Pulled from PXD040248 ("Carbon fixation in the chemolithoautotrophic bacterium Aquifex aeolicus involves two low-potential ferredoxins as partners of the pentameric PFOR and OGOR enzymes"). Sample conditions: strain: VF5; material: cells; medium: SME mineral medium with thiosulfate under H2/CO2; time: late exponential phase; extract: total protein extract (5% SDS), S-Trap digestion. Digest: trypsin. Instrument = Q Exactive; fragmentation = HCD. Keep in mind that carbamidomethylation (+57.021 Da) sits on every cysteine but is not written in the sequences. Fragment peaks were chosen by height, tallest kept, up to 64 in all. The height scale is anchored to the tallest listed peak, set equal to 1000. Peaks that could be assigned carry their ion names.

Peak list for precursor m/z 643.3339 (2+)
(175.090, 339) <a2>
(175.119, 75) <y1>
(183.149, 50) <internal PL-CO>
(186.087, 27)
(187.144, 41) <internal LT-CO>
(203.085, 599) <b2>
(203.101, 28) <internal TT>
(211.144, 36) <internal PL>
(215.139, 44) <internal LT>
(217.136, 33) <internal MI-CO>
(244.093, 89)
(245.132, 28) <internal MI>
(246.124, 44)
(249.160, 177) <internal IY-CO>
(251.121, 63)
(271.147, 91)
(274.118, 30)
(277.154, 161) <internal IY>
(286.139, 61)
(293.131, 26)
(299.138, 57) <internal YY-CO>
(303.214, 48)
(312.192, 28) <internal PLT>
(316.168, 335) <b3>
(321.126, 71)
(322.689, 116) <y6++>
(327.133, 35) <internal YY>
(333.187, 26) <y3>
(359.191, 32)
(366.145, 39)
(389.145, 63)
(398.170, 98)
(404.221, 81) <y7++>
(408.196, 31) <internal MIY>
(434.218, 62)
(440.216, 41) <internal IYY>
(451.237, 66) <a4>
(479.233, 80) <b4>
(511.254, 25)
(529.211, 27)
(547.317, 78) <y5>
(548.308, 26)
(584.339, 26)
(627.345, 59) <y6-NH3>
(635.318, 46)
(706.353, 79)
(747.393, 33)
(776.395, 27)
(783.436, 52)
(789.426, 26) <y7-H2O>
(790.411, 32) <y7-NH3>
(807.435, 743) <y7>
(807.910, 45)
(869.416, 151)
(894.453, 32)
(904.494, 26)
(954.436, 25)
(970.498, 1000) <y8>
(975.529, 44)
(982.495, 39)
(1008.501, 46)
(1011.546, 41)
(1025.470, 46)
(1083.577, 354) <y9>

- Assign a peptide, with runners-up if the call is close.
  AMIYYPLTTGR
How sure: 99%

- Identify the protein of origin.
  Peroxiredoxin (aq_858, O67024), residues 139 to 149.